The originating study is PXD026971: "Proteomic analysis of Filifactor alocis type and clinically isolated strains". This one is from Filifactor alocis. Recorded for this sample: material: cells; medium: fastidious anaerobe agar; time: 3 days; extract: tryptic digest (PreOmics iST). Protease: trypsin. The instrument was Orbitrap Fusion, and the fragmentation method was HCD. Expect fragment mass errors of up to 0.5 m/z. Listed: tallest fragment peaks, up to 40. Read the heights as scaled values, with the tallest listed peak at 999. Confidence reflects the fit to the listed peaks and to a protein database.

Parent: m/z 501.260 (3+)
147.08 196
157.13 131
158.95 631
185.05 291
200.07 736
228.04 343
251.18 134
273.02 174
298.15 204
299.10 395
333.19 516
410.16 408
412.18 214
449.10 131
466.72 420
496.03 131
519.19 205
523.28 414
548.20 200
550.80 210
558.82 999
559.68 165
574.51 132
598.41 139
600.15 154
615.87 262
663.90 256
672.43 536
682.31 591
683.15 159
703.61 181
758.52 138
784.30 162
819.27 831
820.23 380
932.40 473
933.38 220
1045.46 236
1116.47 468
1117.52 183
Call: SANIALLHYADGEK
Assignment confidence: secure, 99%
Mods: none
Formula: C66H104N18O22
Bonds covered: 10 of 13
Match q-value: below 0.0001
Peak labels:
| m/z | ion |
|---|---|
| 147.08 | y1 |
| 158.95 | b2 |
| 273.02 | b3 |
| 333.19 | y3 |
| 410.16 | y7++ |
| 466.72 | y8++ |
| 519.19 | y5 |
| 523.28 | y9++ |
| 558.82 | y10++ |
| 672.43 | y12++ |
| 682.31 | y6 |
| 683.15 | y6 iso1 |
| 819.27 | y7 |
| 820.23 | y7 iso1 |
| 932.40 | y8 |
| 933.38 | y8 iso1 |
| 1045.46 | y9 |
| 1116.47 | y10 |
| 1117.52 | y10 iso1 |